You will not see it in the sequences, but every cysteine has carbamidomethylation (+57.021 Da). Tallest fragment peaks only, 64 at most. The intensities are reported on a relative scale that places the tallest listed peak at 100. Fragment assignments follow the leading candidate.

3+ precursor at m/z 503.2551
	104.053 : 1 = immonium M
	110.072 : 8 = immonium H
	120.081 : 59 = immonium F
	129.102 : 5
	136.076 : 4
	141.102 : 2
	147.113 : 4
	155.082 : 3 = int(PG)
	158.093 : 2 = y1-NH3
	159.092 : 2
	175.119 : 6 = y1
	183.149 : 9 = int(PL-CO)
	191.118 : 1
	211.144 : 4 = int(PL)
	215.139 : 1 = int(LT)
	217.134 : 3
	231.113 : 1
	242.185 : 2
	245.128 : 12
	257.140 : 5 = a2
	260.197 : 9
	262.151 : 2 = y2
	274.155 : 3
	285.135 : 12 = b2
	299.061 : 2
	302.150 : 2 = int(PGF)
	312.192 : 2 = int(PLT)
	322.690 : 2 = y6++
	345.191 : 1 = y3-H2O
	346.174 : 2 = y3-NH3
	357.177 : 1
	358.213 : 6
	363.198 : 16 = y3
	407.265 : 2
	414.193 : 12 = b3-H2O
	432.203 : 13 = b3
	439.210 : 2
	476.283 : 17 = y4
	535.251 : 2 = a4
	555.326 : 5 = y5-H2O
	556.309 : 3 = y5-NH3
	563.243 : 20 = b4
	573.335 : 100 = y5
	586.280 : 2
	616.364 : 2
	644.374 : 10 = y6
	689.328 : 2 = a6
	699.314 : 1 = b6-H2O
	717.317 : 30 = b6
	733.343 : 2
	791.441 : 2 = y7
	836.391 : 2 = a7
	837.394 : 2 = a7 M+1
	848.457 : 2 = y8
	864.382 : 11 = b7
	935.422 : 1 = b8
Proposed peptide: HFFMPGFAPLTSR
Confidence in the match: 99%
Formula: C72H102N18O16S
Calculated monoisotopic mass: 1506.7442 Da
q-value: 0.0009
Precursor neutral mass: 1506.743 Da
Stretches of unproven order: H1-F2

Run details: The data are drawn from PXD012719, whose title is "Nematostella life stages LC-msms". Source species: Nematostella vectensis. The proteins had been digested by trypsin. Instrument of acquisition: Q Exactive. Fragment m/z values are singly charged equivalents where a charge could be assigned, and as recorded otherwise.